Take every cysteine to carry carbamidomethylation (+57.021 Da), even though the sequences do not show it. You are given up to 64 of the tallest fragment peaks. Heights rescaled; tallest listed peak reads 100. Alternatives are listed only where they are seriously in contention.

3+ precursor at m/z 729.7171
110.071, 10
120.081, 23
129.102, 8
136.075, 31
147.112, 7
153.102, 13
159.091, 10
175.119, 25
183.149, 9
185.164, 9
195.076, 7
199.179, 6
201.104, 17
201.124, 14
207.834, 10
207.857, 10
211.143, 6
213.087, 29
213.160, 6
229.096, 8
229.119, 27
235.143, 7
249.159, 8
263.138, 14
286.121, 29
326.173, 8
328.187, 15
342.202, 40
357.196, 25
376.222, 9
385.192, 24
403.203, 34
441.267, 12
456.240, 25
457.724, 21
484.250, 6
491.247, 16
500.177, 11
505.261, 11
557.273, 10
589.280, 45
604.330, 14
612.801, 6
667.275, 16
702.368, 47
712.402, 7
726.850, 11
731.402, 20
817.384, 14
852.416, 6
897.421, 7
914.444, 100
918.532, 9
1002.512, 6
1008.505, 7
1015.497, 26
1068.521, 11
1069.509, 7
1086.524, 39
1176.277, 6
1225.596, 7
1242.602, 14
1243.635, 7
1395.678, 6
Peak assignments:
175.12 y1 +R
403.20 y4 +GGN
589.28 y5 +W
702.37 y6 +I
817.38 y7 +D
914.44 y8 +P
457.72 y8^2+
1015.50 y9 +T
1086.52 y10 +A
1242.60 y12 +GV
229.12 b2 +LD
342.20 b3 +I
441.27 b4 +V
604.33 b5 +Y
1002.51 b9
385.19 y4-18
897.42 y8-17
1068.52 y10-18
1069.51 y10-17
1225.60 y12-17
612.80 y12-18^2+
726.85 y14-18^2+
201.12 a2
183.15 internal-LP-28
185.16 internal-IV-28
211.14 internal-LP
213.09 internal-PD
213.16 internal-IV
235.14 internal-VY-28
263.14 internal-VY
286.12 internal-PMG
328.19 internal-DIV
376.22 internal-IVY
491.25 internal-DIVY
557.27 internal-PMGVAT
136.08 imm(Y)
159.09 imm(W)
Best candidate: LDIVYLPMGVATPDIWGGNR
ID confidence: 99%
Modifications: none; Precursor mass error: +4.6 ppm; Bond coverage: 14 of 19; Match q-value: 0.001; Precursor neutral mass: 2186.129 Da; Residues the ladder does not order: L1-D2, L6-M8, G17-N19

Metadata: The sample was digested using trypsin. Mass spectrometer Q Exactive, fragmentation HCD.